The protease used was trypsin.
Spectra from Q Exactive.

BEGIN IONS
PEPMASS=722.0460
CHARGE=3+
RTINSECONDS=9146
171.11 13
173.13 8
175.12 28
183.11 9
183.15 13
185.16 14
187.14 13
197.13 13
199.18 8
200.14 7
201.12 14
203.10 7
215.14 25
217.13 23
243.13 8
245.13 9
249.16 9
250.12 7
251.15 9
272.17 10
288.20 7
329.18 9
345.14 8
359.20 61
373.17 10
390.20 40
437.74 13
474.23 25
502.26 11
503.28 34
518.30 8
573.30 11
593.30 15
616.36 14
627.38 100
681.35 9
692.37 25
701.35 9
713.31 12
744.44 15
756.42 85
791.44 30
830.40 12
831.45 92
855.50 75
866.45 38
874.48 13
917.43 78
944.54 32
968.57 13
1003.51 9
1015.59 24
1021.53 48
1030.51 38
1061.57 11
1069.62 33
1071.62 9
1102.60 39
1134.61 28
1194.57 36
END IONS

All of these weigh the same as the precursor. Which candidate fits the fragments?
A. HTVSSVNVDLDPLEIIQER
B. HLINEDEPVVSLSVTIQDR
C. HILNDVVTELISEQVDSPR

Selected: C, HILNDVVTELISEQVDSPR. Matched fragment ions of the b and y series: 1 for A, 2 for B and 15 for C.

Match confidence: near certain
Assigned peaks: 175.12 y1, 251.15 b2, 272.17 y2, 345.14 internal SEQ, 359.20 y3, 437.74 b8-18^2+, 474.23 y4, 502.26 b9-18^2+, 573.30 y5, 593.30 b5, 692.37 b6, 701.35 y6, 791.44 b7, 830.40 y7, 874.48 b8-18, 917.43 y8, 1003.51 b9-18, 1021.53 b9, 1030.51 y9, 1134.61 b10